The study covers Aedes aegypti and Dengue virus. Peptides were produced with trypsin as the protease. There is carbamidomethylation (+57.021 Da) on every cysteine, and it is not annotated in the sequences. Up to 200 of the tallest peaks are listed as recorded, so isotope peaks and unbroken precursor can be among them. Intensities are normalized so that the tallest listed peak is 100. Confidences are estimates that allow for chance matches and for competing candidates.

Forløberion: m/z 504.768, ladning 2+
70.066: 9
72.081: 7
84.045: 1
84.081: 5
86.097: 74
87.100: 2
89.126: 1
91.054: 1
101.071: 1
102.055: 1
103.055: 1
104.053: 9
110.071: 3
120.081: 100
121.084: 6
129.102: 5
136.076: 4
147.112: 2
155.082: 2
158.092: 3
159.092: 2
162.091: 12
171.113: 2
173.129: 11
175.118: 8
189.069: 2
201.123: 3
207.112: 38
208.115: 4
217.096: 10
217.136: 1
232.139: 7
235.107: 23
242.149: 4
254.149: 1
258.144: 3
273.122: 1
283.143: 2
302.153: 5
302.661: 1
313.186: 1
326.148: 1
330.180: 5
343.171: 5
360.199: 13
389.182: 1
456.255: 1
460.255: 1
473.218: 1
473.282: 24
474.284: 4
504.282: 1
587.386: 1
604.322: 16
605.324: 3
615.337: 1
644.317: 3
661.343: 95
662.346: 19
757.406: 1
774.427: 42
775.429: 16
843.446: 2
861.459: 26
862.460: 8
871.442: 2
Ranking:
* FSLGMLQGR, 99%
Mods: none | Formula: C44H73N13O12S | Calculated mass: 1007.5222 Da | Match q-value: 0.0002 | Observed mass: 1007.521 Da | Order not fixed by the main ion series: none
Fragment ions: 84.045 [immonium Q-NH3]; 86.097 [immonium L/I]; 87.100 [immonium L/I iso1]; 101.071 [immonium Q]; 104.053 [immonium M]; 120.081 [immonium F]; 121.084 [immonium F iso1]; 158.092 [y1-NH3]; 171.113 [internal-LG]; 173.129 [internal-SL-CO]; 175.118 [y1]; 189.069 [internal-GM]; 201.123 [internal-SL]; 207.112 [a2]; 208.115 [a2 iso1]; 217.096 [b2-H2O]; 232.139 [y2]; 235.107 [b2]; 242.149 [internal-LQ]; 258.144 [internal-SLG]; 302.153 [internal-LGM]; 330.180 [b3-H2O]; 343.171 [y3-NH3]; 360.199 [y3]; 389.182 [internal-SLGM]; 456.255 [y4-NH3]; 473.282 [y4]; 474.284 [y4 iso1]; 604.322 [y5]; 605.324 [y5 iso1]; 644.317 [y6-NH3]; 661.343 [y6]; 662.346 [y6 iso1]; 757.406 [y7-NH3]; 774.427 [y7]; 775.429 [y7 iso1]; 843.446 [y8-H2O]; 861.459 [y8]; 862.460 [y8 iso1]